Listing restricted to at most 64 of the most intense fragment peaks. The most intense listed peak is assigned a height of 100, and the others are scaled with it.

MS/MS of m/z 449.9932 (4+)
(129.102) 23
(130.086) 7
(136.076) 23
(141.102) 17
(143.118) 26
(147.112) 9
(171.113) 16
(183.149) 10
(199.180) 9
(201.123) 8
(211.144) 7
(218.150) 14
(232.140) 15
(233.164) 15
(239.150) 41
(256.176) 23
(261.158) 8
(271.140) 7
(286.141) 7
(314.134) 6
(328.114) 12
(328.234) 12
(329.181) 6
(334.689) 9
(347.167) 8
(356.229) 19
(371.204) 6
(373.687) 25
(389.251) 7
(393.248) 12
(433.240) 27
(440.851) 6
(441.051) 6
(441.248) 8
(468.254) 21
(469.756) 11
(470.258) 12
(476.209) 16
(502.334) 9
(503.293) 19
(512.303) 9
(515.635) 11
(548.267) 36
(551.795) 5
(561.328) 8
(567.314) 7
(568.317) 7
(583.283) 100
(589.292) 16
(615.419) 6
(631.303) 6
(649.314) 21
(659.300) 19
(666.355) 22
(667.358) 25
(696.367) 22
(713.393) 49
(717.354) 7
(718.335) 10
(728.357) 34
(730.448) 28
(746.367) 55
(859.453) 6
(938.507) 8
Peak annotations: y1 +K 147.11, y2 +A 218.15, y4 +SQ 433.24, y5 +D 548.27, y6 +T 649.31, y7 +P 746.37, y7^2 373.69, y8 +L 859.45, b2 +VR 256.18, b4 +PD 468.25, b5 +D 583.28, b6 +L 696.37, b7 +K[GG] 938.51, b7^2 469.76, y1-18 129.10, y1-17 130.09, y2-17 201.12, y3-17 329.18, y6-18 631.30, y7-18 728.36, b2-17 239.15, int LP-28 183.15, int LP 211.14, int PTD 314.13, int PDD 328.11, int LK[GG]-28 328.23, int LK[GG] 356.23, b7^2 isotope 470.26
Best match: VRPDDLK[GG]LPTDSQAK (0.99)
Modified residues: a diglycine remnant of ubiquitin on K7; Molecular formula: C76H129N23O27; Monoisotopic mass: 1795.9428 Da; Error: +0.5 ppm; Cleavages seen: 11 of 14; Protein's organism: Mus musculus; Stretches of unproven order: V1-R2, P3-D4, S12-Q13

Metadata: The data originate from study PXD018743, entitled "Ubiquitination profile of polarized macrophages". The sample is from Mus musculus. The sample: material: macrophages; treatment: lipopolysaccharide; extract: K-ε-GG ubiquitin remnant peptide enrichment. Proteins were cut into peptides with trypsin. Instrument: Q Exactive (fragmentation by HCD).